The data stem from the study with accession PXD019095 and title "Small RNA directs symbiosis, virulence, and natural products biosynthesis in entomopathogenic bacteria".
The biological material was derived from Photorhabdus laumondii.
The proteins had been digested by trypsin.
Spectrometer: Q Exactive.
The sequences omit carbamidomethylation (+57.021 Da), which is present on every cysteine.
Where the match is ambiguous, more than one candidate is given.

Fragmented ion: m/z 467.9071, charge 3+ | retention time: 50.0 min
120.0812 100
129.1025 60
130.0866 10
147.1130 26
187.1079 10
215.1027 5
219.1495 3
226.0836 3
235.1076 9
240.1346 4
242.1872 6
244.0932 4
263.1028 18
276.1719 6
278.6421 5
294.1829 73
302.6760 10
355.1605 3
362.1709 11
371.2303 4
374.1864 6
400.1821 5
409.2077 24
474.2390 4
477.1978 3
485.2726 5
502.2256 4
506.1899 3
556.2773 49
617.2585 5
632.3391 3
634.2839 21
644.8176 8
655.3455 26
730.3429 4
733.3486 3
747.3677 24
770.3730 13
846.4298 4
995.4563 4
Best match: IKENFDVFDFK (prob. 99%)
PTMs: none
Theoretical neutral mass: 1400.6976 Da
Precursor mass error: +1.3 ppm
Bond coverage: 10 of 10
What each peak is: [(147.11, "y1"), (294.18, "y2"), (409.21, "y3"), (556.28, "y4"), (278.64, "y4++"), (655.35, "y5"), (770.37, "y6"), (644.82, "y10++"), (242.19, "b2"), (371.23, "b3"), (485.27, "b4"), (632.34, "b5"), (747.37, "b6"), (374.19, "b6++"), (846.43, "b7"), (129.10, "y1-H2O"), (130.09, "y1-NH3"), (276.17, "y2-H2O"), (730.34, "b6-NH3"), (187.11, "int DV-CO"), (215.10, "int DV"), (226.08, "int EN-H2O"), (235.11, "int FD-CO"), (244.09, "int EN"), (263.10, "int FD"), (362.17, "int FDV"), (477.20, "int DVFD"), (506.19, "int ENFD"), (120.08, "imm. F")]